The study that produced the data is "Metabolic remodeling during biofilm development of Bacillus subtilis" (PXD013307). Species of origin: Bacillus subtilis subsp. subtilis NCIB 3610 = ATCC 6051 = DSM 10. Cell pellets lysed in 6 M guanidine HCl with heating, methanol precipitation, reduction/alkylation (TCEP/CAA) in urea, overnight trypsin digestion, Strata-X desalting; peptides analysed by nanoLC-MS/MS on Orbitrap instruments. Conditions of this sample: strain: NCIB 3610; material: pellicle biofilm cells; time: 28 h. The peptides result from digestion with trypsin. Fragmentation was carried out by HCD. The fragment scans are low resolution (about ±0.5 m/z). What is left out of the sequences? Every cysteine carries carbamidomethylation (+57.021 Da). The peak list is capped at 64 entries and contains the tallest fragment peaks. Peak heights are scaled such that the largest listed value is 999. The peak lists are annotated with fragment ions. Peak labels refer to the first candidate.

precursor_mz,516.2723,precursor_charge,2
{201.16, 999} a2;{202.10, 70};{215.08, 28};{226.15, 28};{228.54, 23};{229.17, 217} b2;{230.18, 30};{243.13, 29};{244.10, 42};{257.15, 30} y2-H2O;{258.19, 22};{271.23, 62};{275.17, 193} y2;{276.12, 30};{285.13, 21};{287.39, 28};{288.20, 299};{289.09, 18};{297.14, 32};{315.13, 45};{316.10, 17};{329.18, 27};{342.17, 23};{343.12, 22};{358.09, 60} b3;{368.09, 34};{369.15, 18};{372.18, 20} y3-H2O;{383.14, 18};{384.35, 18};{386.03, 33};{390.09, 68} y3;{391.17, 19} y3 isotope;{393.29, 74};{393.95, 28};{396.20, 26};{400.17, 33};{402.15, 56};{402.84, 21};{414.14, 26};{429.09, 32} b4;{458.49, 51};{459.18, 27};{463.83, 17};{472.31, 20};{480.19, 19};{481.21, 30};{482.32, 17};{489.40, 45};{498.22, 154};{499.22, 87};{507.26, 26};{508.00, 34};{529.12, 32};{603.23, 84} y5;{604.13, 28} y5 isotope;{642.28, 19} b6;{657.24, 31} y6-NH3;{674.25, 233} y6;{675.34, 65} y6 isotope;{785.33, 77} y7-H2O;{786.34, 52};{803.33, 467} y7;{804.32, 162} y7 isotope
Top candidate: DIEANVDKK
Confidence: very high
PTMs: none | Elemental formula: C43H74N12O17 | Monoisotopic mass: 1030.5295 Da | Cleavages seen: 5 of 8 | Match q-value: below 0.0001 | Organism: Bacillus subtilis | Precursor neutral mass: 1030.530 Da | Stretches of unproven order: D1-I2, N5-V6